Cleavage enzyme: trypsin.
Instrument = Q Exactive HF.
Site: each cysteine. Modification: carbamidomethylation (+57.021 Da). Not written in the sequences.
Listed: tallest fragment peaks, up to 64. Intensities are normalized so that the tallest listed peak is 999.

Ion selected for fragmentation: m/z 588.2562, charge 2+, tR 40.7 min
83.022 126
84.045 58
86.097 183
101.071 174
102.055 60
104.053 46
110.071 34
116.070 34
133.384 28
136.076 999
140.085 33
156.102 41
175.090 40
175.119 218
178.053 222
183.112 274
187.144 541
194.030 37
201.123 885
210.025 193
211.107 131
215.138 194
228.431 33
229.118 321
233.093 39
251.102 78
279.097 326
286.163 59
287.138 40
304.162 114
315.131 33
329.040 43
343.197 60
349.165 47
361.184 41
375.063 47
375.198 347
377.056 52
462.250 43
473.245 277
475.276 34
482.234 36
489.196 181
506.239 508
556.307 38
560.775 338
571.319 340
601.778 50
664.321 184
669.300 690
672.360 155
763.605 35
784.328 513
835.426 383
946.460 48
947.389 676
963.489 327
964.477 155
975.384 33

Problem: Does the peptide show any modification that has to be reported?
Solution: No, nothing to report.

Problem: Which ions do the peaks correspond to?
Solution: 175.119 [y1], 304.162 [y2], 375.198 [y3], 506.239 [y4], 669.300 [y5], 784.328 [y6], 947.389 [y7], 229.118 [b2], 211.107 [b2-H2O], 489.196 [b4-H2O], 102.055 [a1], 201.123 [a2], 251.102 [int. YD-CO], 279.097 [int. YD], 84.045 [imm. E-H2O], 104.053 [imm. M], 136.076 [imm. Y]

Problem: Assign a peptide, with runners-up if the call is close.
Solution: EVYDYMAER (prob. 0.99)

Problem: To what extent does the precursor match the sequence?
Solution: The error is +1.2 ppm, given a calculated m/z of 588.2555.

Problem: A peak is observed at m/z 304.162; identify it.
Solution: Peak m/z 304.162 -> y2: the last 2 residues (ER), charge 1+.

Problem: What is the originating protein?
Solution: Slr1470 protein (slr1470, P74154), residues 108 to 116.

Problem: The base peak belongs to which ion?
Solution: At m/z 136.076: imm. Y, corresponding to the immonium ion of tyrosine.